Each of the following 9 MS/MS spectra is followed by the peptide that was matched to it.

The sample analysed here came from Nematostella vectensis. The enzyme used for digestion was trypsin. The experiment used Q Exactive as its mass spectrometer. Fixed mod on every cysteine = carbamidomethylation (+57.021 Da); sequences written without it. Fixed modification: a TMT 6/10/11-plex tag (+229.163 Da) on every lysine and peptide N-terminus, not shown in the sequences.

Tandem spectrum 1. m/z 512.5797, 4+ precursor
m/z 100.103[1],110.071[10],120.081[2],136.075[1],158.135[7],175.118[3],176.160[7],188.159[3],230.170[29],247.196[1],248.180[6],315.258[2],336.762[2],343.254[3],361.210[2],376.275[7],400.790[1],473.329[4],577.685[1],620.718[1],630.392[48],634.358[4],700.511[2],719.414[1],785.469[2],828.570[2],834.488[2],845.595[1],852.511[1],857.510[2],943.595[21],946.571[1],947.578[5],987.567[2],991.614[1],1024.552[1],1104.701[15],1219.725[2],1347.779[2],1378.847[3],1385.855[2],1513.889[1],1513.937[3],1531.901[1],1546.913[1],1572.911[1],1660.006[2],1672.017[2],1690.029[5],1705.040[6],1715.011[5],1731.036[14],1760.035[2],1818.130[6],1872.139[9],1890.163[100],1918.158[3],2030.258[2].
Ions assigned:
230.170	intact tag
315.258	a1
343.254	b1
376.275	y1
634.358	y3
700.511	b2
828.570	b3
943.595	b4
991.614	y4
1104.701	y5
1219.725	y6
1347.779	y7
1672.017	b8
1705.040	y8
Match: LKQDLKEEK
P(correct): 99%
Modifications: only the fixed ones; Explained intensity: 26%; Cleavages seen: 7 of 8

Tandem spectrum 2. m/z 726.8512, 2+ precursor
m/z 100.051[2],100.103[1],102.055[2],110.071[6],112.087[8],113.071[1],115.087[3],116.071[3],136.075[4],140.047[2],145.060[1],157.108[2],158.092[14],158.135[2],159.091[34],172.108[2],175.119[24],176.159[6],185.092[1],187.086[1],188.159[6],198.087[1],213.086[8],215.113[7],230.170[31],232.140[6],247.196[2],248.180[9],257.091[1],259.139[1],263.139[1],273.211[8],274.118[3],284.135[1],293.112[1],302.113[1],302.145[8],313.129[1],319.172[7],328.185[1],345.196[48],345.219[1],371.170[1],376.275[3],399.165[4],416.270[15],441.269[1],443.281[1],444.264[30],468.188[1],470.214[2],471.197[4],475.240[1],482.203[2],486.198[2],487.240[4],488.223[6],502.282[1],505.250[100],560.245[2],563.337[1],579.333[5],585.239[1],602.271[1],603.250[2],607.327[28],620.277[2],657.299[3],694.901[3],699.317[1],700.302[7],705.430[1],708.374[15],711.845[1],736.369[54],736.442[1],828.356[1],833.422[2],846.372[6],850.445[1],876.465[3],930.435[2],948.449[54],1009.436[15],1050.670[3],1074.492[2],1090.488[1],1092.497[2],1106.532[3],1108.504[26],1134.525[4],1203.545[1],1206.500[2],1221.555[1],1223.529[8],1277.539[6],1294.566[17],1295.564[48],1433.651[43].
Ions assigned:
102.055	imm. E
112.087	imm. R-NH3
136.075	imm. Y
145.060	SG internal
157.108	y1-H2O
158.092	y1-NH3
159.091	imm. W
175.119	y1
185.092	PD-CO internal
213.086	PD internal
215.113	y2-NH3
230.170	intact tag
232.140	y2
263.139	VY internal
274.118	WS internal
293.112	YE internal
302.113	DW internal
302.145	y3-NH3
319.172	y3
345.196	b1
399.165	PDW internal
416.270	a2
444.264	b2
486.198	PDWS internal
487.240	y4-H2O
488.223	y4-NH3
505.250	y4
579.333	a3
602.271	y5-H2O
603.250	y5-NH3
607.327	b3
620.277	y5
699.317	y6-H2O
700.302	y6-NH3
708.374	a4
736.369	b4
828.356	y7-H2O
833.422	b5
846.372	y7
930.435	b6-H2O
948.449	b6
1009.436	y8
1090.488	y9-H2O
1106.532	a7
1108.504	y9
1134.525	b7
1203.545	b8-H2O
1221.555	b8
Match: DVYEPDWSGR
P(correct): 99%
Modifications: only the fixed ones; Explained intensity: 73%; Cleavages seen: 9 of 9; Species: Nematostella vectensis

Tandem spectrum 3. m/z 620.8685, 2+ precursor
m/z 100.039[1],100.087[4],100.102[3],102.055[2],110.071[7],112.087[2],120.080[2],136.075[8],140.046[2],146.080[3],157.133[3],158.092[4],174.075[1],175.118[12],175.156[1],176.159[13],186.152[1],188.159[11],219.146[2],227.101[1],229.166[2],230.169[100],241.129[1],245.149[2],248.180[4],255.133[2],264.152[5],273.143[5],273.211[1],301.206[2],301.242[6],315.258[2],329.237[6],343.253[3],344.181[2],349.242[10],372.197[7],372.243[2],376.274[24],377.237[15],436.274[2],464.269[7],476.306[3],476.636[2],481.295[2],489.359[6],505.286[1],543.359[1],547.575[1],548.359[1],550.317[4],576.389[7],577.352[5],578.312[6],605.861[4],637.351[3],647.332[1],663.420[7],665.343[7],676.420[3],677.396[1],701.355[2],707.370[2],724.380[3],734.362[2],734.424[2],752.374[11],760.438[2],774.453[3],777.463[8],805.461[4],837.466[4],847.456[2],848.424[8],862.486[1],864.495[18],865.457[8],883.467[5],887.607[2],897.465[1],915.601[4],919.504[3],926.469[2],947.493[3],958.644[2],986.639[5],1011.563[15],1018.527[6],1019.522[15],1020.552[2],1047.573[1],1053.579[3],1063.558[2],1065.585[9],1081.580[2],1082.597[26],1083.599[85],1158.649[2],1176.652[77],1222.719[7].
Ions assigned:
120.080	imm. F
230.169	intact tag
349.242	a1
376.274	y1
377.237	b1
436.274	a2
464.269	b2
489.359	y2
550.317	a3
576.389	y3
578.312	b3
637.351	a4
647.332	b4-H2O
663.420	y4
665.343	b4
724.380	a5
734.362	b5-H2O
752.374	b5
760.438	y5-NH3
777.463	y5
837.466	a6
848.424	b6-NH3
864.495	y6
865.457	b6
Match: FSNSSLK
P(correct): 99%
Modifications: only the fixed ones; Explained intensity: 37%; Cleavages seen: 6 of 6; Species: Nematostella vectensis

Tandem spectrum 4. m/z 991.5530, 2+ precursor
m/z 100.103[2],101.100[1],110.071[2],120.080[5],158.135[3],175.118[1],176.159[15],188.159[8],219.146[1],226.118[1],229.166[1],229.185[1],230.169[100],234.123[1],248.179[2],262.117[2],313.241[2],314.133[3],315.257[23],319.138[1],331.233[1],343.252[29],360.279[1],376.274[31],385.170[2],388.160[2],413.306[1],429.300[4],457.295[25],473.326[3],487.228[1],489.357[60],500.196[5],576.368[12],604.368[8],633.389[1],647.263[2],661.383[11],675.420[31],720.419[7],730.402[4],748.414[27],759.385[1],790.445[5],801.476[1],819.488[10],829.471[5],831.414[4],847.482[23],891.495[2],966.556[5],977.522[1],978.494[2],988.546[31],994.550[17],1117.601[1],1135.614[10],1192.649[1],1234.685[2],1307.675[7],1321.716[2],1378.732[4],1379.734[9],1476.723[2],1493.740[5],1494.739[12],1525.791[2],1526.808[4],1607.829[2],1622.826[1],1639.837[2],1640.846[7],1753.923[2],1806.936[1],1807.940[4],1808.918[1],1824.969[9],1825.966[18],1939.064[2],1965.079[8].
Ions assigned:
120.080	imm. F
230.169	intact tag
234.123	NF-CO internal
262.117	NF internal
314.133	PTD internal
315.257	a1
319.138	NFG internal
343.252	b1
376.274	y1
385.170	PTDA internal
429.300	a2
457.295	b2
489.357	y2
500.196	PTDAD internal
576.368	a3
604.368	b3
633.389	a4
661.383	b4
675.420	y4
720.419	a5
730.402	b5-H2O
748.414	b5
790.445	y5
819.488	a6
829.471	b6-H2O
847.482	b6
891.495	y6
966.556	a7
977.522	b7-NH3
988.546	y7
994.550	b7
1117.601	y8-H2O
1135.614	y8
1192.649	b9
1234.685	y9
1307.675	b10
1321.716	y10
1476.723	b12-NH3
1493.740	b12
1525.791	y12
1622.826	y13-NH3
1639.837	y13
Match: INFGSVFPTDADLK
P(correct): 99%
Modifications: only the fixed ones; Explained intensity: 78%; Cleavages seen: 12 of 13; Species: Nematostella vectensis

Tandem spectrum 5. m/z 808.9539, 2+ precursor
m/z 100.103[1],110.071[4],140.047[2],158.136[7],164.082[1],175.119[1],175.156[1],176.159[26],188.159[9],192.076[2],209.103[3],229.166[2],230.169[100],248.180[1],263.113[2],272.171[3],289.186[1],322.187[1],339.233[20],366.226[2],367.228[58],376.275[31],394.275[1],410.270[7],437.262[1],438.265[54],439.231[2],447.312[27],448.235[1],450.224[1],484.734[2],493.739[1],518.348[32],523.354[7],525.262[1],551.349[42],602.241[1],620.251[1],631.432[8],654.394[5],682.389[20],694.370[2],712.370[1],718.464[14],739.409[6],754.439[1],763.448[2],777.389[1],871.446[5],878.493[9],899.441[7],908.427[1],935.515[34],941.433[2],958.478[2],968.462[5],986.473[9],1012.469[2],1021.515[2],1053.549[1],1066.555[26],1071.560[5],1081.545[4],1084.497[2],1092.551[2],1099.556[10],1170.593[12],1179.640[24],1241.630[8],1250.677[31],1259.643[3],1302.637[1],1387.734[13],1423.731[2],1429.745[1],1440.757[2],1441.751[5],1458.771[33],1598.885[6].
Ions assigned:
110.071	imm. H
230.169	intact tag
339.233	a1
367.228	b1
376.275	y1
410.270	a2
438.265	b2
447.312	y2
450.224	b6 2+
484.734	b7-H2O 2+
493.739	b7 2+
518.348	y3
523.354	a3
551.349	b3
631.432	y4
654.394	a4
682.389	b4
718.464	y5
739.409	b5
871.446	a6
878.493	y6
899.441	b6
935.515	y7
958.478	a7
968.462	b7-H2O
986.473	b7
1066.555	y8
1071.560	a8
1081.545	b8-H2O
1099.556	b8
1170.593	b9
1179.640	y9
1241.630	b10
1250.677	y10
Match: HALMGCSIAAK
P(correct): 99%
Modifications: only the fixed ones; Explained intensity: 80%; Cleavages seen: 10 of 10; Species: Nematostella vectensis

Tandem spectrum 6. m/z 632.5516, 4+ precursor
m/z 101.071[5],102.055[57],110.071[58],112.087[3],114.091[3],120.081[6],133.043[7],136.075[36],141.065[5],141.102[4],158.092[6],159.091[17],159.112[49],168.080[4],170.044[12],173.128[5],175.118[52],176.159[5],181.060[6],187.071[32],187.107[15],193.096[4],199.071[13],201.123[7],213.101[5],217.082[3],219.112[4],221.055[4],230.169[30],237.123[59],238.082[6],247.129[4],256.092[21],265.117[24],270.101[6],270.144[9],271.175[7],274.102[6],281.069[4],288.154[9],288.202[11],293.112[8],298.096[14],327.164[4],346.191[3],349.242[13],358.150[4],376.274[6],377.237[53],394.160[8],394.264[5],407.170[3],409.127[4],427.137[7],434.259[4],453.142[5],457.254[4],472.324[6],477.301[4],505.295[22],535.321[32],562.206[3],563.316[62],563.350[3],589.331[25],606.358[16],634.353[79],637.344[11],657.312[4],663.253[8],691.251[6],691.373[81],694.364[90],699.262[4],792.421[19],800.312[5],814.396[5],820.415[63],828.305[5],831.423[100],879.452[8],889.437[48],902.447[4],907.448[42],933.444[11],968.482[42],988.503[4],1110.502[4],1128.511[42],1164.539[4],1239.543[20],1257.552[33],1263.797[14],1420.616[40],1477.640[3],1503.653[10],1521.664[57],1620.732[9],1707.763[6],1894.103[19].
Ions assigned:
102.055	imm. E
110.071	imm. H
112.087	imm. R-NH3
120.081	imm. F
133.043	imm. C(cam)
136.075	imm. Y
158.092	y1-NH3
159.091	imm. W
159.112	SV-CO internal
173.128	VT-CO internal
175.118	y1
187.071	GE internal
187.107	SV internal
199.071	ES-H2O internal
201.123	VT internal
217.082	ES internal
230.169	intact tag
237.123	TY-CO internal
256.092	GES-H2O internal
265.117	TY internal
270.101	CH-CO internal
270.144	SVT-H2O internal
271.175	y2-NH3
274.102	GES internal
288.154	SVT internal
288.202	y2
293.112	YE internal
298.096	CH internal
349.242	a1
358.150	HGY internal
377.237	b1
394.160	TYE internal
407.170	GYW internal
409.127	ECH-H2O internal
427.137	ECH internal
453.142	YEC internal
457.254	y3-NH3
535.321	a2
563.316	b2
606.358	a3
634.353	b3
637.344	y4
691.373	b4
694.364	y5
792.421	a5
814.396	y6-NH3
820.415	b5
831.423	y6
879.452	a6
889.437	b6-H2O
907.448	b6
968.482	y7
988.503	b7-H2O
1128.511	y8
1239.543	y9-H2O
1257.552	y9
1420.616	y10
1503.653	y11-H2O
1521.664	y11
1620.732	y12
1707.763	y13
Match: FWAGESVTYECHHGYWLR
P(correct): 99%
Modifications: only the fixed ones; Explained intensity: 86%; Cleavages seen: 16 of 17; Species: Nematostella vectensis

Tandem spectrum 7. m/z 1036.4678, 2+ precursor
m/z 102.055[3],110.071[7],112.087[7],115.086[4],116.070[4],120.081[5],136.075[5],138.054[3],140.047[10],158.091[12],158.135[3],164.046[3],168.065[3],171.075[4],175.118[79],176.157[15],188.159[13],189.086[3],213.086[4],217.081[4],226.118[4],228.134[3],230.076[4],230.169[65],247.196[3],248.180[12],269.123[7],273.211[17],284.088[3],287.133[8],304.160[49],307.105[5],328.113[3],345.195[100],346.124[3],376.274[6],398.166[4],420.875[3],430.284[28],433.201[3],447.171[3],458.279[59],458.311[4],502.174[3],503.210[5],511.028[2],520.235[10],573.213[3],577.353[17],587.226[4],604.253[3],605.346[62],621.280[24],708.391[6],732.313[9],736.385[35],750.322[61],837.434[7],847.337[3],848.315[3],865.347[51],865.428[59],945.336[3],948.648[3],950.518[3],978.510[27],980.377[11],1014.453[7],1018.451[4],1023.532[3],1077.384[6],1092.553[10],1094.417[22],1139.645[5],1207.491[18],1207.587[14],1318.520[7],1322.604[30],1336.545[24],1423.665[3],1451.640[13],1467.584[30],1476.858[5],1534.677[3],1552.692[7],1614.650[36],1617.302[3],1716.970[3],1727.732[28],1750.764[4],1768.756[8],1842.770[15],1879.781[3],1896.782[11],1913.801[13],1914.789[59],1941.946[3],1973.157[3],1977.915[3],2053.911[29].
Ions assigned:
102.055	imm. E
112.087	imm. R-NH3
120.081	imm. F
158.091	y1-NH3
171.075	TS-H2O internal
175.118	y1
189.086	TS internal
217.081	SE internal
228.134	LN internal
230.076	ND internal
230.169	intact tag
287.133	y2-NH3
304.160	y2
328.113	DET-H2O internal
345.195	b1
346.124	DET internal
430.284	a2
433.201	y3
447.171	ETSE internal
458.279	b2
503.210	y4-NH3
520.235	y4
577.353	a3
604.253	y10 2+
605.346	b3
621.280	y5
708.391	a4
732.313	y6-H2O
736.385	b4
750.322	y6
837.434	a5
847.337	y7-H2O
848.315	y7-NH3
865.347	y7
865.428	b5
950.518	a6
978.510	b6
980.377	y8
1077.384	y9-NH3
1092.553	b7
1094.417	y9
1207.491	y10
1207.587	b8
1318.520	y11-H2O
1322.604	b9
1336.545	y11
1451.640	b10
1467.584	y12
1534.677	b11-H2O
1552.692	b11
1614.650	y13
1727.732	y14
1750.764	b13-H2O
1768.756	b13
Match: DLFMELNDDETSEER
P(correct): 99%
Modifications: only the fixed ones; Explained intensity: 77%; Cleavages seen: 14 of 14; Species: Nematostella vectensis

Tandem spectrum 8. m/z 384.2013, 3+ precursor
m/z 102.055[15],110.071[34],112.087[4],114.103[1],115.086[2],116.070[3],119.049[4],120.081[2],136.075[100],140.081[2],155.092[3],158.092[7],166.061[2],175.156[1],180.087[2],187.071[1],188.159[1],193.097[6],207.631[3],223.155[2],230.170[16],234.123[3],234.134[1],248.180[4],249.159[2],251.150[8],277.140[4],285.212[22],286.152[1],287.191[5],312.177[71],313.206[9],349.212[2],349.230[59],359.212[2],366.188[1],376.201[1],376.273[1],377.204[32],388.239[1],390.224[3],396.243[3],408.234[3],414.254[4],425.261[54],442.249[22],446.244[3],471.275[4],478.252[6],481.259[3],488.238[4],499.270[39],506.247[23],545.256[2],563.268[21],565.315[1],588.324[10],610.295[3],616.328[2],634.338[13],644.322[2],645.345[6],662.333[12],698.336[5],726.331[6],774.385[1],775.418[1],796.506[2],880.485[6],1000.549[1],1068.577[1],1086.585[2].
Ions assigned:
102.055	imm. E
110.071	imm. H
112.087	imm. R-NH3
136.075	imm. Y
158.092	y1-NH3
187.071	EG internal
223.155	LH-CO internal
230.170	intact tag
251.150	LH internal
286.152	y4-NH3 2+
312.177	y2
349.212	a1
377.204	b1
408.234	y3-NH3
425.261	y3
442.249	b2-CH4SO
478.252	a2
488.238	b2-H2O
499.270	b3-CH4SO
506.247	b2
545.256	b3-H2O
563.268	b3
588.324	y4
645.345	y5
662.333	b4-CH4SO
698.336	a4
726.331	b4
774.385	y6
775.418	b5-CH4SO
Match: M(+15.99)EGYLHR
P(correct): 99%
Modifications: oxidation on M1; Explained intensity: 71%; Cleavages seen: 5 of 6; Species: Nematostella vectensis

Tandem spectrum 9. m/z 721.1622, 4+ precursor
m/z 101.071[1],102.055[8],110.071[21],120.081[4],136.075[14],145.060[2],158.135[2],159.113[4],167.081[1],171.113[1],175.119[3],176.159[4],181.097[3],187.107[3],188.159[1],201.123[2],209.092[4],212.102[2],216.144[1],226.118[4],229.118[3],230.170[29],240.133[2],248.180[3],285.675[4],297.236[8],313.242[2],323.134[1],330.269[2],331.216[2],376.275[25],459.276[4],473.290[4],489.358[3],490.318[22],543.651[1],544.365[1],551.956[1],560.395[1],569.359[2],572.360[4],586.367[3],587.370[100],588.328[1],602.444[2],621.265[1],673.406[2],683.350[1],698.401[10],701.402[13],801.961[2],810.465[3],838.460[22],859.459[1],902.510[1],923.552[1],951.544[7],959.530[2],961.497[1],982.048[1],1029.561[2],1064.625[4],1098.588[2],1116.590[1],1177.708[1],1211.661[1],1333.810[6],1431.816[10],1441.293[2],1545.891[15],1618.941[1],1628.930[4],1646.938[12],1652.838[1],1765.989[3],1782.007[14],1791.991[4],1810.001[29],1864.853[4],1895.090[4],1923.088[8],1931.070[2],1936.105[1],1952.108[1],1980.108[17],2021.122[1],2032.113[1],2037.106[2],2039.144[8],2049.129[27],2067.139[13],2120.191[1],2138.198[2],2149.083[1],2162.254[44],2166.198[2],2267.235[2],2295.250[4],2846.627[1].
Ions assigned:
101.071	imm. Q
102.055	imm. E
110.071	imm. H
136.075	imm. Y
145.060	GS internal
159.113	SV-CO internal
171.113	IG internal
187.107	SV internal
201.123	VE-CO internal
212.102	PN internal
229.118	VE internal
230.170	intact tag
285.675	y3-NH3 2+
331.216	b1
376.275	y1
459.276	b2
473.290	y2-NH3
490.318	y2
544.365	a3
569.359	y3-H2O
572.360	b3
587.370	y3
673.406	a4
698.401	y4-H2O
701.402	b4
810.465	a5
838.460	b5
902.510	y6
923.552	a6
951.544	b6
959.530	y7
982.048	b15-NH3 2+
1064.625	b7
1177.708	b8
1333.810	b9
1545.891	b11
1618.941	a12
1628.930	b12-H2O
1646.938	b12
1782.007	a13
1791.991	b13-H2O
1810.001	b13
1895.090	a14
1923.088	b14
1931.070	y15
1952.108	a15
1980.108	b15
2039.144	a16
2049.129	b16-H2O
2067.139	b16
2138.198	a17
2166.198	b17
2295.250	b18
Match: TQLEHILLRPDTYIGSVEPNK
P(correct): 99%
Modifications: only the fixed ones; Explained intensity: 77%; Cleavages seen: 19 of 20; Species: Nematostella vectensis